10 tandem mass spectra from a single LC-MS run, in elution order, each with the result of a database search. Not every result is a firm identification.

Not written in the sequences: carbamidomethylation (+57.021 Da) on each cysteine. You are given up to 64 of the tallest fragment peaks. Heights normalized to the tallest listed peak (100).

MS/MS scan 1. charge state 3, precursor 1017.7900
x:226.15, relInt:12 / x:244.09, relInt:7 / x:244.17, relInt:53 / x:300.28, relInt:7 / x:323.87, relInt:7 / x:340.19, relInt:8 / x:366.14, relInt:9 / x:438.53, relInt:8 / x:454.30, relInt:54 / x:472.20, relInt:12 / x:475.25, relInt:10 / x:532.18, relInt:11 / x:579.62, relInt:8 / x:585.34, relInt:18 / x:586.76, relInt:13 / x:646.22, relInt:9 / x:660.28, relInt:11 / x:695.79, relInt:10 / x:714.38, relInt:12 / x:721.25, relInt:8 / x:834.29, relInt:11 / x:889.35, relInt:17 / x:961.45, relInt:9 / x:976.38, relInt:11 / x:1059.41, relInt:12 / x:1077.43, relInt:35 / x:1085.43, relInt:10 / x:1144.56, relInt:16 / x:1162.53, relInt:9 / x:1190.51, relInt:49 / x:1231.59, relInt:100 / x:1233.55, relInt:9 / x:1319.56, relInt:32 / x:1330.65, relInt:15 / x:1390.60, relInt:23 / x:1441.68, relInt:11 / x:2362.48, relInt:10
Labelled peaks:
ion	m/z
y_2 +PK	244.17
y_4 +PL	454.30
y_5 +M	585.34
y_6 +E	714.38
y_10	1144.56
y_11 +S	1231.59
y_12 +V	1330.65
b_7	889.35
b_8 +S	976.38
b_9 +T	1077.43
b_10 +I	1190.51
b_11 +E	1319.56
b_11++	660.28
b_12 +A	1390.60
b_12++	695.79
y_2-H2O	226.15
y_13-NH3	1441.68
b_9-H2O	1059.41
b_10-H2O++	586.76
a_10	1162.53
Candidate: TREEEEDSTIEASDQVSDDTVEMPLPK selected as M+1
Est. probability: 0.80
Alternative assignments: TREEEEDSTIEASDQ(+0.98)VSDDTVEMPLPK [0.05]
A deamidated peptide is hard to tell from a heavier isotope of the unmodified one.
Observed mass: 3050.348 Da (M+1 peak)

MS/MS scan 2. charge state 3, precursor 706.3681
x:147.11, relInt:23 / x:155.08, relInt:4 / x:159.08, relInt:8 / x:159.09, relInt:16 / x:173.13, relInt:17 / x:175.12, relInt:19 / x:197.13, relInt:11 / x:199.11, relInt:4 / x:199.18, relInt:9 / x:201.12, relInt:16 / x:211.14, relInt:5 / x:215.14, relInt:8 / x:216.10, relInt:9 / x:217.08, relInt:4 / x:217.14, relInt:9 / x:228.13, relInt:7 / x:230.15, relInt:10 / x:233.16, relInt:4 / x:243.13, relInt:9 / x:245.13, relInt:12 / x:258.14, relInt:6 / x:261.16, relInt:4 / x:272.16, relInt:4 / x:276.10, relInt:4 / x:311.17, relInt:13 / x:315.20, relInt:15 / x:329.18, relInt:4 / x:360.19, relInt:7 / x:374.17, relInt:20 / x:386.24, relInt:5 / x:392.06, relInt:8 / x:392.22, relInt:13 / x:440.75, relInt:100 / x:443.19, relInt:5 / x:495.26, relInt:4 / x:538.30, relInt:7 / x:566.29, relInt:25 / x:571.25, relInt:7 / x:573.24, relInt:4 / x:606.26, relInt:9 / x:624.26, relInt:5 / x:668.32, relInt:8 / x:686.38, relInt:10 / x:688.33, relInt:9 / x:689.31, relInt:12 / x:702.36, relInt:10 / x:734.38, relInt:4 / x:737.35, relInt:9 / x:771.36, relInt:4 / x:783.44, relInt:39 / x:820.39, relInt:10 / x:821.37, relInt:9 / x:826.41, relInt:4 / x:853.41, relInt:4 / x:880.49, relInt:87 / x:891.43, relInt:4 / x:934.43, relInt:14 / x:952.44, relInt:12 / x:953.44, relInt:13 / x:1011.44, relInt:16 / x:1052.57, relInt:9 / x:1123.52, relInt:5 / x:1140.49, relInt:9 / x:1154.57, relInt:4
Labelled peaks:
ion	m/z
y_1 +K	147.11
y_3 +PA	315.20
y_4 +A	386.24
y_8	686.38
y_9 +P	783.44
y_9++	392.22
y_10 +P	880.49
y_10++	440.75
y_12 +TA	1052.57
b_2 +LS	201.12
b_3 +Q	329.18
b_8	952.44
b_3-H2O	311.17
b_7-H2O	771.36
b_8-H2O	934.43
a_2	173.13
int. PG	155.08
int. GT	159.08
int. IT-H2O	197.13
int. IT	215.14
int. SQ	216.10
int. ES	217.08
int. PF-CO	217.14
int. PF	245.13
int. PFE	374.17
int. PPGTAA	495.26
int. PFESYI	737.35
b_8 iso1	953.44
Candidate: LSQPFESYITAPPGTAAAPAK
Est. probability: 0.99
Observed mass: 2116.082 Da

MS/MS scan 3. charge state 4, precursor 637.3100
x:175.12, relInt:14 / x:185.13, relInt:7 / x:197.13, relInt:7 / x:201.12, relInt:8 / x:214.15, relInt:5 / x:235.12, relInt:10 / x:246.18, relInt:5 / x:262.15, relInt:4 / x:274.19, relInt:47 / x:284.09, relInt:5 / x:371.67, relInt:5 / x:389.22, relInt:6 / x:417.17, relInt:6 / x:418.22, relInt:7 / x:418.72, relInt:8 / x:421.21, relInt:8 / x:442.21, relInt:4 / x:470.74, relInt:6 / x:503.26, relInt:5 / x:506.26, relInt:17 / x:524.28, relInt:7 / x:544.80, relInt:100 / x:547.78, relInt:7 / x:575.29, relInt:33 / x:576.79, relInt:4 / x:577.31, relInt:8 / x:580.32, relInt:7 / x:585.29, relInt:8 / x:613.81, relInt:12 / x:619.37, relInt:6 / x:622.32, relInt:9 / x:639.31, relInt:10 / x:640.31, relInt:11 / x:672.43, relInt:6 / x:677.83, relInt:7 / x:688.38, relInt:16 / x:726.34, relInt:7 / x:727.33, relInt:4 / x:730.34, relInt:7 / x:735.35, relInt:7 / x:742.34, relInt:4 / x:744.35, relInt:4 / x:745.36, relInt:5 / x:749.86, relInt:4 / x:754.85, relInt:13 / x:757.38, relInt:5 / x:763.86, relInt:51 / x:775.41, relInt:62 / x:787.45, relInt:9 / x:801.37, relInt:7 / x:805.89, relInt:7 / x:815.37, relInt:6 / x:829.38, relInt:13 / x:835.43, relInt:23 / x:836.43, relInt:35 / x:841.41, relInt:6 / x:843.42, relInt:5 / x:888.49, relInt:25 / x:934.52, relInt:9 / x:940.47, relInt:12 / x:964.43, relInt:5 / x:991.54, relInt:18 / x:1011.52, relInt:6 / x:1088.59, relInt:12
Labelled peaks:
ion	m/z
y_1 +R	175.12
y_2 +V	274.19
y_3 +D	389.22
y_4 +W	575.29
y_5 +I	688.38
y_6 +S	775.41
y_7 +L	888.49
b_2 +HP	235.12
b_6	742.34
b_6++	371.67
b_7 +V	841.41
b_7++	421.21
b_8 +V	940.47
b_8++	470.74
b_9 +A	1011.52
b_11++ +TG	585.29
b_12++ +G	613.81
b_13++ +Q	677.83
b_14++ +D	735.35
b_15++ +G	763.86
b_16++ +M	829.38
b_10-H2O++	547.78
b_11-NH3++	576.79
b_14-H2O++	726.34
b_15-H2O++	754.85
int. LS	201.12
Candidate: HPNQQHVVATGGQDGMLSIWDVR selected as M+1
Est. probability: 0.90
Observed mass: 2545.211 Da (M+1 peak)

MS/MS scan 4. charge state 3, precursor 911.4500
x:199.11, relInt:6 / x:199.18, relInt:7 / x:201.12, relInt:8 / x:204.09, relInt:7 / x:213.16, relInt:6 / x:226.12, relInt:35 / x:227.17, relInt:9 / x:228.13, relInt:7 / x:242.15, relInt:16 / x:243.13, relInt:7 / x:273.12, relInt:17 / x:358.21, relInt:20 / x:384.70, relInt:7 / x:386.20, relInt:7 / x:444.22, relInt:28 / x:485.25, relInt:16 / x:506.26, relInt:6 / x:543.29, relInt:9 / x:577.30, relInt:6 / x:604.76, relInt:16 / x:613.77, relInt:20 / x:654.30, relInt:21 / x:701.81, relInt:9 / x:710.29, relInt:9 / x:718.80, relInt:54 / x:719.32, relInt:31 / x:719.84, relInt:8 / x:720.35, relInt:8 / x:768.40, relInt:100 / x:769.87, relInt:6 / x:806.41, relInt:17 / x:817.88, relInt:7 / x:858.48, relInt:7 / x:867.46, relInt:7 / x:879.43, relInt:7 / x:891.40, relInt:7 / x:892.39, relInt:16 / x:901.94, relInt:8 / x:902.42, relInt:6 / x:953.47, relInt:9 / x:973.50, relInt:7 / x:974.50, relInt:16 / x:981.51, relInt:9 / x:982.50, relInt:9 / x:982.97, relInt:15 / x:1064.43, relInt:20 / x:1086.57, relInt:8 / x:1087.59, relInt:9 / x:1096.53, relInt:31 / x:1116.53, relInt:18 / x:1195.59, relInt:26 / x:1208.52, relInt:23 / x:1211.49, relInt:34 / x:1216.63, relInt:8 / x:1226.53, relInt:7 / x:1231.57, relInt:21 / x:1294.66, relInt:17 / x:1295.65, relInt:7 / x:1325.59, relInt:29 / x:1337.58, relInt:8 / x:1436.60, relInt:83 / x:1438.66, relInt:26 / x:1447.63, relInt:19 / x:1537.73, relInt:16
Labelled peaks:
ion	m/z
y_4	444.22
y_5 +V	543.29
y_7 +PQ	768.40
y_7++	384.70
y_8 +V	867.46
y_9 +N	981.51
y_10 +D	1096.53
y_11 +V	1195.59
y_12 +V	1294.66
b_11	1226.53
b_11++	613.77
b_12 +V	1325.59
b_13 +I	1438.66
b_13++	719.84
b_14 +V	1537.73
b_18++	982.97
y_2-NH3	273.12
b_11-H2O	1208.52
b_11-H2O++	604.76
b_12-H2O++	654.30
int. VI	213.16
int. PQ	226.12
int. QV	228.13
b_13++ iso1	720.35
Candidate: (+42.01)-DRPQEADGIDSVIVVDNVPQVGPDR
Est. probability: 0.90
Observed mass: 2731.328 Da
Probable second peptide in the scan: LLM(+15.99)SEDYFTQAMEVK, charge 2, m/z 910.92; its peaks: b_2 227.17, y_4 506.26, y_5 577.30, y_7 806.41, y_8 953.47, y_9 1116.53, y_10 1231.57, y_12 1447.63

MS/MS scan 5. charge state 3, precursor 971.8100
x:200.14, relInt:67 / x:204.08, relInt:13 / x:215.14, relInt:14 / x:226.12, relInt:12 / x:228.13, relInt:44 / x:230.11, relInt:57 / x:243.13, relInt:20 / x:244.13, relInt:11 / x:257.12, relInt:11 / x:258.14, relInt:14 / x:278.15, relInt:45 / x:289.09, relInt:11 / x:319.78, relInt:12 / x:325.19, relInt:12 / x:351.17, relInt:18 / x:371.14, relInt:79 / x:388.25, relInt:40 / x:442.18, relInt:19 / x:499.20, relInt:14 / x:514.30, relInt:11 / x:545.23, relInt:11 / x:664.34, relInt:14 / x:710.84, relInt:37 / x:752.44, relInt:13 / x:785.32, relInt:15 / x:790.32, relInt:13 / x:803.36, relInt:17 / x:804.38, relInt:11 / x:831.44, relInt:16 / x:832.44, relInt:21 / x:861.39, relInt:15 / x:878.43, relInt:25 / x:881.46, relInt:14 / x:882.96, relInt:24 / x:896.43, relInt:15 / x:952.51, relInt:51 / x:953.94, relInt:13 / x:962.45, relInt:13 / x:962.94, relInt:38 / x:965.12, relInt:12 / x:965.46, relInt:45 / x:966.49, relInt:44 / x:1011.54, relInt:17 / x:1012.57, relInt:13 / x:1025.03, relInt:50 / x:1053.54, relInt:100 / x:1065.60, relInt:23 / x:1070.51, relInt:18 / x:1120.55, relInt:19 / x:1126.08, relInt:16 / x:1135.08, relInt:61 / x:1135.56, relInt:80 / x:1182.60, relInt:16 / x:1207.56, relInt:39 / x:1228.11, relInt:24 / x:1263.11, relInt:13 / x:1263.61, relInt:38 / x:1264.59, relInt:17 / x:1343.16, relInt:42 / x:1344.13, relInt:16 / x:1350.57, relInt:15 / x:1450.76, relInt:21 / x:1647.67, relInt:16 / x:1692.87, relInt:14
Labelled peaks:
ion	m/z
y_3 +LQK	388.25
y_6 +HNI	752.44
y_8 +AE	952.51
y_9 +I	1065.60
y_12 +EQQ	1450.76
y_14 +EL	1692.87
y_18++	1025.03
y_19++ +G	1053.54
y_20++ +Y	1135.08
y_23++ +AGQ	1263.11
y_24++ +C	1343.16
b_2 +QV	228.13
y_2-NH3	258.14
y_20-H2O++	1126.08
b_3-NH3	371.14
b_4-NH3	442.18
b_5-NH3	499.20
b_7-NH3	790.32
a_2	200.14
parent-H2O+++	965.46
int. EL-CO	215.14
int. EL	243.13
int. QQ	257.12
int. CAG	289.09
y_23++ iso1	1263.61
Candidate: QVCAGQYGPGMAELEQQIAEHNILQK selected as M+1
Est. probability: 0.85
Observed mass: 2912.408 Da (M+1 peak)

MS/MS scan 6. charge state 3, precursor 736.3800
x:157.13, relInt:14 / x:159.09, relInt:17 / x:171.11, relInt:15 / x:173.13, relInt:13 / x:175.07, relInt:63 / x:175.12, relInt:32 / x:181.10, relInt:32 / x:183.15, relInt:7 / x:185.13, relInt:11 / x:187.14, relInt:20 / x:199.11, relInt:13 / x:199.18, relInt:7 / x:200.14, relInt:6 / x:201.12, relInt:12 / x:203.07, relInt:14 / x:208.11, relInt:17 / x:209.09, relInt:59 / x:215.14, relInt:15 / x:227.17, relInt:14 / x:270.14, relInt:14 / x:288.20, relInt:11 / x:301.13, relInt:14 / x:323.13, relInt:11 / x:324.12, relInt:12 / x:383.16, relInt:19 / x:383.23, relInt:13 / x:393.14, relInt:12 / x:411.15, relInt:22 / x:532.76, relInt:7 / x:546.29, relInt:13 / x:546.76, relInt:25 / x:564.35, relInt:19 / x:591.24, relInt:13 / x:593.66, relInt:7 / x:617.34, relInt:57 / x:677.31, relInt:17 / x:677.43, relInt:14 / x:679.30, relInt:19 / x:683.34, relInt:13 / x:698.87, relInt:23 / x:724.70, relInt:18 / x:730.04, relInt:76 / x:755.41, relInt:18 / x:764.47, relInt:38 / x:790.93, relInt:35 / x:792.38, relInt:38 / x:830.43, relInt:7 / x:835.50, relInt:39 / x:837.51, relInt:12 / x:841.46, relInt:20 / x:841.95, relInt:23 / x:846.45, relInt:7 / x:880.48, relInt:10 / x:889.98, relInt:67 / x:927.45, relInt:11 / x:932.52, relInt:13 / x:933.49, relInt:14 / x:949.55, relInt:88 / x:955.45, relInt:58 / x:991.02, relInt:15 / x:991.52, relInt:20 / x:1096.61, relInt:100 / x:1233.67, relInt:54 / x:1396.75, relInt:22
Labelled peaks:
ion	m/z
y_1 +R	175.12
y_2 +L	288.20
y_4 +YL	564.35
y_5 +L	677.43
y_6 +S	764.47
y_7 +A	835.50
y_8 +N	949.55
y_9 +F	1096.61
y_10 +H	1233.67
y_10++	617.34
y_11 +Y	1396.75
y_11++	698.87
y_12++ +L	755.41
y_13++ +A	790.93
y_14++ +T	841.46
y_15++ +P	889.98
y_16++ +S	933.49
y_17++ +D	991.02
y_8-NH3	932.52
b_2-H2O	208.11
b_2-NH3	209.09
b_3-H2O	323.13
b_3-NH3	324.12
b_4-NH3	411.15
b_7-H2O	679.30
b_8-H2O	792.38
b_9-H2O	955.45
b_10-H2O++	546.76
b_12-H2O++	677.31
parent-H2O+++	730.04
int. AL-CO	157.13
int. PT-CO	171.11
int. SL-CO	173.13
int. DS-CO	175.07
int. PT-H2O	181.10
int. AL	185.13
int. PT	199.11
int. LL-CO	199.18
int. SL	201.12
int. DS	203.07
int. LL	227.17
int. PTA	270.14
int. YH	301.13
int. PTAL	383.23
int. PTALY	546.29
y_17++ iso1	991.52
Candidate: QPDSPTALYHFNASLYLLR selected as M+1
Est. probability: 0.90
Observed mass: 2206.118 Da (M+1 peak)

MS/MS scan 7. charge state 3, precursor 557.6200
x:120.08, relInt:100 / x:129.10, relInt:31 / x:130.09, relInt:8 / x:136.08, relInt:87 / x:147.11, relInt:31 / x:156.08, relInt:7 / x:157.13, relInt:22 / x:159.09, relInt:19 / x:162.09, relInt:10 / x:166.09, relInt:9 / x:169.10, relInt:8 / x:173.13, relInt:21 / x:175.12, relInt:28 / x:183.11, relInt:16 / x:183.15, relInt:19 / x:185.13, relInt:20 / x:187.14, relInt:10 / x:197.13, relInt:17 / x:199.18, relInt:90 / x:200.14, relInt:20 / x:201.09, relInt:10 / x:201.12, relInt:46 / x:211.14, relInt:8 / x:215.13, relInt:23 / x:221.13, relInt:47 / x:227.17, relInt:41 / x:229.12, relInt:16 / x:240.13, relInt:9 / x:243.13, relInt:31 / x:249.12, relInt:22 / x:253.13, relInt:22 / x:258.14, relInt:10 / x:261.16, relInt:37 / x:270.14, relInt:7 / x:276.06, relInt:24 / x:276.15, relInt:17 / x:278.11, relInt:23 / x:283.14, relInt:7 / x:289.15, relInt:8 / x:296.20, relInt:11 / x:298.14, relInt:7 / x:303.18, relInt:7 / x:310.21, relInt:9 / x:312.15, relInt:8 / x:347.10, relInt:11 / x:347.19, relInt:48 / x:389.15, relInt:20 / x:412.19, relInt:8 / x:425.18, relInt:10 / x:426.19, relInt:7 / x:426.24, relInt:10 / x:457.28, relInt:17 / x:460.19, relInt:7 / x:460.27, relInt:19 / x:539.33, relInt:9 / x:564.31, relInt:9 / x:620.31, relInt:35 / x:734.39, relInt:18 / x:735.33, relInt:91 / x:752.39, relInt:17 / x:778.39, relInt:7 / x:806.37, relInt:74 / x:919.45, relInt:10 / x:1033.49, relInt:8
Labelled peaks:
ion	m/z
y_1 +K	147.11
y_2 +E	276.15
y_3 +A	347.19
y_4 +I	460.27
y_5 +C	620.31
y_6 +D	735.33
y_7 +A	806.37
y_8 +L	919.45
y_9 +N	1033.49
b_2 +LL	227.17
b_6	752.39
y_1-H2O	129.10
y_1-NH3	130.09
y_2-H2O	258.14
b_3-H2O	310.21
b_4-H2O	457.28
b_6-H2O	734.39
a_2	199.18
int. LA-CO	157.13
int. LA	185.13
int. AE	201.09
int. TF-CO	221.13
int. TF	249.12
int. DC	276.06
int. YN	278.11
int. ADC	347.10
int. DCI	389.15
int. TFY	412.19
int. FYN	425.18
int. LADC	460.19
immonium F	120.08
immonium Y	136.08
Candidate: LLTFYNLADCIAEK
Est. probability: 0.99
Observed mass: 1669.838 Da

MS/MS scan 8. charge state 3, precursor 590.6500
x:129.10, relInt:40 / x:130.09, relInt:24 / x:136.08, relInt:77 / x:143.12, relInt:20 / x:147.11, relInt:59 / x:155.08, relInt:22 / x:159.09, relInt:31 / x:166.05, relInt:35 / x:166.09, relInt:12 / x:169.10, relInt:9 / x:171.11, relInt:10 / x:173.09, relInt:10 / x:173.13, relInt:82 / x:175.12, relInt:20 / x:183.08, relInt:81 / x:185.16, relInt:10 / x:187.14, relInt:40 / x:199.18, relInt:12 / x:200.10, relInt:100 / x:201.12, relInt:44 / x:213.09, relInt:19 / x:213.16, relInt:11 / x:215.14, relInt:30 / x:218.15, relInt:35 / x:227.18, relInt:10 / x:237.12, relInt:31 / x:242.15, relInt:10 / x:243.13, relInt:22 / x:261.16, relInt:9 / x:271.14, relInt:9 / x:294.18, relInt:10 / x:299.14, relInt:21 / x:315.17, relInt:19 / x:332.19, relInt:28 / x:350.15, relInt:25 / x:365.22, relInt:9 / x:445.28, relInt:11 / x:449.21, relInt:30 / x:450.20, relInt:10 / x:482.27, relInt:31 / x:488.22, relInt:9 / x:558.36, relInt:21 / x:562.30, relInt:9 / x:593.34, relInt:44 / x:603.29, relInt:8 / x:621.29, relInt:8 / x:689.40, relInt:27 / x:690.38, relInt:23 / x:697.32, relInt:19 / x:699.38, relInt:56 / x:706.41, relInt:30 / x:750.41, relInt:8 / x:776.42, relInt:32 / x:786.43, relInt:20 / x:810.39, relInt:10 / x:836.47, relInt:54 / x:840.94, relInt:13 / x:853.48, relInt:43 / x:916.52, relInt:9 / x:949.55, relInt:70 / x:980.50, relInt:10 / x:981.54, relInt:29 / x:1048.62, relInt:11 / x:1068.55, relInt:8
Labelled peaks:
ion	m/z
y_1 +K	147.11
y_2 +A	218.15
y_3 +N	332.19
y_4 +L	445.28
y_5 +L	558.36
y_6 +M	689.40
y_7 +F	836.47
y_8 +L	949.55
y_9 +V	1048.62
y_10++ +H	593.34
y_12++ +PD	699.38
b_2 +AQ	200.10
b_3 +A	271.14
y_1-H2O	129.10
y_1-NH3	130.09
y_2-NH3	201.12
y_3-NH3	315.17
y_15-NH3++	840.94
b_2-NH3	183.08
int. AT-H2O	155.08
int. AT	173.09
int. VL-CO	185.16
int. LL-CO	199.18
int. PD	213.09
int. VL	213.16
int. LL	227.18
int. PDH	350.15
int. PDHV	449.21
int. PDHVL	562.30
Candidate: AQATPDHVLFMLLNAK selected as M+1
Est. probability: 0.90
Observed mass: 1768.928 Da (M+1 peak)

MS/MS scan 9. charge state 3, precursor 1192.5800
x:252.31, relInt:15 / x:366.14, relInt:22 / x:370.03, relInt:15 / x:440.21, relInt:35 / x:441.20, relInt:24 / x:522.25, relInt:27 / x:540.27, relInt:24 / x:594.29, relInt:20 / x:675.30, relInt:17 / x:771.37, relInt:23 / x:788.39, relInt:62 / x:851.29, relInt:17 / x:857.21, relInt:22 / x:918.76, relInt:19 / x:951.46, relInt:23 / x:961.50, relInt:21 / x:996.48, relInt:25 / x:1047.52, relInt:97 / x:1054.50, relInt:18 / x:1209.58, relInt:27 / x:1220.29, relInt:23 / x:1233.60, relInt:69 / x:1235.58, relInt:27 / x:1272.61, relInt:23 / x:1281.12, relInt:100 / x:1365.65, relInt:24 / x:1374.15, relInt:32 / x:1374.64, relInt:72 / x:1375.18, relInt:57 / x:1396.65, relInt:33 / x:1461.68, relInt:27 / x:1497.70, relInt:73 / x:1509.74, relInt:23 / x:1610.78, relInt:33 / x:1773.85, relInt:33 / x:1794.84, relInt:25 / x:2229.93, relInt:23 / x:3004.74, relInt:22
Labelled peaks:
ion	m/z
y_6	788.39
y_9 +GTT	1047.52
y_10 +W	1233.60
y_11 +Y	1396.65
y_12 +T	1497.70
y_13 +L	1610.78
y_14 +Y	1773.85
y_21++	1281.12
y_22++ +W	1374.15
y_25++ +AAE	1509.74
y_6-NH3	771.37
y_21-NH3++	1272.61
y_22-NH3++	1365.65
b_4-H2O	440.21
b_4-NH3	441.20
b_5-NH3	540.27
b_9-H2O	996.48
Candidate: QIDTVAAEWPAQTNYLYLTYWGTTHDLTFR selected as M+1
Est. probability: 0.90
Observed mass: 3574.718 Da (M+1 peak)

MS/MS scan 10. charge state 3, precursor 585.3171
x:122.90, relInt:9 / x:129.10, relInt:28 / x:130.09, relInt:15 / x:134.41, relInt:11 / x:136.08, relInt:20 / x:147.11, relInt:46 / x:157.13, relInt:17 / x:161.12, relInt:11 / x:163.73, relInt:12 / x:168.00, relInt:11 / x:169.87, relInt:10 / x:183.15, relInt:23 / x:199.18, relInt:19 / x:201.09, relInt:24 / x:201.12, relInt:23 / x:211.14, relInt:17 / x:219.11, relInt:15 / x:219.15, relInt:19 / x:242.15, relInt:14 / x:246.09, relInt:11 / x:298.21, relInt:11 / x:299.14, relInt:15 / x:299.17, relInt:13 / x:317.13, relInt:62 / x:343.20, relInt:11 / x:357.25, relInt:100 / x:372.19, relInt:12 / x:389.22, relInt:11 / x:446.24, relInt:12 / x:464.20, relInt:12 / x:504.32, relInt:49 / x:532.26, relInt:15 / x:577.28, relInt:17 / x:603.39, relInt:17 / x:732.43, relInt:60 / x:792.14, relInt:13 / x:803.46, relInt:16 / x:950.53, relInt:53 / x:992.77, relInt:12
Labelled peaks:
ion	m/z
y_1 +K	147.11
y_3 +PL	357.25
y_4 +F	504.32
y_5 +V	603.39
y_6 +E	732.43
y_7 +A	803.46
y_8 +F	950.53
b_2 +MN	246.09
b_3 +A	317.13
b_5 +LF	577.28
y_1-H2O	129.10
y_1-NH3	130.09
int. PL-CO	183.15
int. AE	201.09
int. PL	211.14
int. FA	219.11
int. NAL	299.17
int. NALF	446.24
Candidate: MNALFVQFAEVFPLK
Est. probability: 0.99
Observed mass: 1752.929 Da

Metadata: organism=Homo sapiens. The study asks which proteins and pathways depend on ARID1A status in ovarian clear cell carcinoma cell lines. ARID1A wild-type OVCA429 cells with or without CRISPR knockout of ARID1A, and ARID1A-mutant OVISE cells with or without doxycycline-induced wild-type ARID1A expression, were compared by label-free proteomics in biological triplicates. Recorded for this sample: material: cultured cells; medium: RPMI 1640 with 10% fetal calf serum. Peptides were generated by digestion with trypsin. The technique used to fragment the peptides was HCD.